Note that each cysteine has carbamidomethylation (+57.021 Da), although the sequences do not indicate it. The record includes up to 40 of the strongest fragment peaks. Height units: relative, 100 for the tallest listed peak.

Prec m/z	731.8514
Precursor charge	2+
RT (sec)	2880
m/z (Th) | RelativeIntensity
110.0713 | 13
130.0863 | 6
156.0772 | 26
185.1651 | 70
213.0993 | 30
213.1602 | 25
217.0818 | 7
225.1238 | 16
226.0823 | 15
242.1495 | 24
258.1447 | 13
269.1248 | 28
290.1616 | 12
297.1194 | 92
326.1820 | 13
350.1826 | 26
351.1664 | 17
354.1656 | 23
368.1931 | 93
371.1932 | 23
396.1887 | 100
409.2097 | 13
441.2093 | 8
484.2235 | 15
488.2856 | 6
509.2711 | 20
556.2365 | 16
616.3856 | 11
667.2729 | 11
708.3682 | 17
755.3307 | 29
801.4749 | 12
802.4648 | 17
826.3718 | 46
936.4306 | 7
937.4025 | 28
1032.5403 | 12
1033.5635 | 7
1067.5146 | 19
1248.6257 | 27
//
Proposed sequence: [-17.0265]-QNAVLQAAQDDLGH
Assignment confidence: confident
Mods: cyclisation to pyroglutamate on the N-terminus | Formula: C61H95N19O23 | Bonds covered: 11 of 13 | Protein's organism: Homo sapiens | Measured neutral mass: 1461.688 Da
Ion assignments: 156.0772 y1 | 213.0993 y2 | 326.1820 y3 | 441.2093 y4 | 556.2365 y5 | 755.3307 y7 | 826.3718 y8 | 1067.5146 y10 | 226.0823 b2 | 297.1194 b3 | 396.1887 b4 | 509.2711 b5 | 708.3682 b7 | 667.2729 y6-NH3 | 937.4025 y9-NH3 | 269.1248 a3 | 368.1931 a4 | 185.1651 int(VL-CO) | 213.1602 int(VL) | 242.1495 int(LQ) | 110.0713 Imm-H

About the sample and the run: organism=Homo sapiens. Fragmentation type: HCD.